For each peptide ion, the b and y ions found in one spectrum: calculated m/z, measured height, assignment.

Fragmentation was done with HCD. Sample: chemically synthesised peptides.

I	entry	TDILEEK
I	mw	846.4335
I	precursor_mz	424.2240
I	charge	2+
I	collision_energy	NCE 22
mz & I & ion \\
147.113 & 43 & y1 \\
217.082 & 613 & b2 \\
276.155 & 131 & y2 \\
316.187 & 64 & y5++ \\
330.166 & 159 & b3 \\
373.700 & 9 & y6++ \\
405.198 & 157 & y3 \\
443.250 & 26 & b4 \\
518.282 & 590 & y4 \\
572.293 & 19 & b5 \\
631.366 & 999 & y5 \\
701.335 & 6 & b6 \\
746.393 & 323 & y6 \\

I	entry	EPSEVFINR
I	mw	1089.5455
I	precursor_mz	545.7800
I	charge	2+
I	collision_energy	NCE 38
mz & I & ion \\
175.119 & 281 & y1 \\
227.103 & 18 & b2 \\
275.161 & 12 & y4++ \\
289.162 & 314 & y2 \\
314.135 & 41 & b3 \\
324.695 & 3 & y5++ \\
402.246 & 411 & y3 \\
443.177 & 7 & b4 \\
481.259 & 16 & y8++ \\
542.246 & 2 & b5 \\
549.314 & 999 & y4 \\
648.383 & 483 & y5 \\
777.425 & 115 & y6 \\
864.457 & 324 & y7 \\
961.510 & 12 & y8 \\

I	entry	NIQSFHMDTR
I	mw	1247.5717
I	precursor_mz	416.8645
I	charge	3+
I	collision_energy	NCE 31
mz & I & ion \\
175.119 & 99 & y1 \\
228.134 & 36 & b2 \\
276.167 & 999 & y2 \\
330.150 & 213 & y5++ \\
391.194 & 103 & y3 \\
403.684 & 50 & y6++ \\
447.200 & 102 & y7++ \\
511.230 & 37 & y8++ \\
522.234 & 237 & y4 \\
659.293 & 185 & y5 \\
806.361 & 97 & y6 \\
893.393 & 80 & y7 \\

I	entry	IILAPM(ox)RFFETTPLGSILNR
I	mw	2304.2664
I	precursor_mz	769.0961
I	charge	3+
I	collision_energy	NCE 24
mz & I & ion \\
227.175 & 531 & b2 \\
289.162 & 29 & y2 \\
340.259 & 286 & b3 \\
402.246 & 43 & y3 \\
411.297 & 166 & b4 \\
435.264 & 792 & y8++ \\
485.788 & 62 & y9++ \\
515.330 & 26 & y4 \\
553.315 & 18 & b9++ \\
602.362 & 55 & y5 \\
617.836 & 76 & b10++ \\
659.383 & 382 & y6 \\
668.360 & 63 & b11++ \\
674.367 & 21 & y12++ \\
718.884 & 39 & b12++ \\
772.468 & 84 & y7 \\
869.520 & 999 & y8 \\
899.469 & 21 & y15++ \\
947.996 & 486 & y16++ \\
952.521 & 20 & b17++ \\
970.568 & 49 & y9 \\
983.514 & 250 & y17++ \\
1009.063 & 53 & b18++ \\
1040.056 & 596 & y18++ \\
1071.616 & 55 & y10 \\
1096.598 & 21 & y19++ \\
1200.658 & 17 & y11 \\
1234.665 & 44 & b10 \\
1335.713 & 38 & b11 \\
1436.761 & 145 & b12 \\

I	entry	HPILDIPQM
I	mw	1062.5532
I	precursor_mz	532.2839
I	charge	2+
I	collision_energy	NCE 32
mz & I & ion \\
150.058 & 566 & y1 \\
235.119 & 169 & b2 \\
375.170 & 297 & y3 \\
576.314 & 360 & b5 \\
689.398 & 999 & b6 \\

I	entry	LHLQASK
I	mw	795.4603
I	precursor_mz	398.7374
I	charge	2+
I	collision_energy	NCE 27
mz & I & ion \\
147.113 & 93 & y1 \\
234.145 & 65 & y2 \\
246.650 & 2 & b4++ \\
251.150 & 500 & b2 \\
282.169 & 2 & b5++ \\
305.182 & 108 & y3 \\
325.685 & 2 & b6++ \\
342.195 & 999 & y6++ \\
364.234 & 93 & b3 \\
433.241 & 87 & y4 \\
492.293 & 38 & b4 \\
546.325 & 613 & y5 \\
563.330 & 47 & b5 \\
650.362 & 22 & b6 \\
683.383 & 105 & y6 \\

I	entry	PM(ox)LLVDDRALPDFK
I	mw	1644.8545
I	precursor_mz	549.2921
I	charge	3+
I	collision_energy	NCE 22
mz & I & ion \\
147.113 & 29 & y1 \\
245.095 & 102 & b2 \\
294.181 & 671 & y2 \\
358.180 & 42 & b3 \\
423.745 & 32 & y7++ \\
471.264 & 30 & b4 \\
478.747 & 5 & b8++ \\
481.259 & 661 & y8++ \\
506.261 & 17 & y4 \\
514.266 & 13 & b9++ \\
570.332 & 29 & b5 \\
570.808 & 164 & b10++ \\
588.306 & 22 & y10++ \\
644.848 & 90 & y11++ \\
676.848 & 999 & b12++ \\
685.359 & 268 & b6 \\
701.390 & 183 & y12++ \\
750.382 & 33 & b13++ \\
774.908 & 60 & y13++ \\
800.386 & 11 & b7 \\
1140.608 & 12 & b10 \\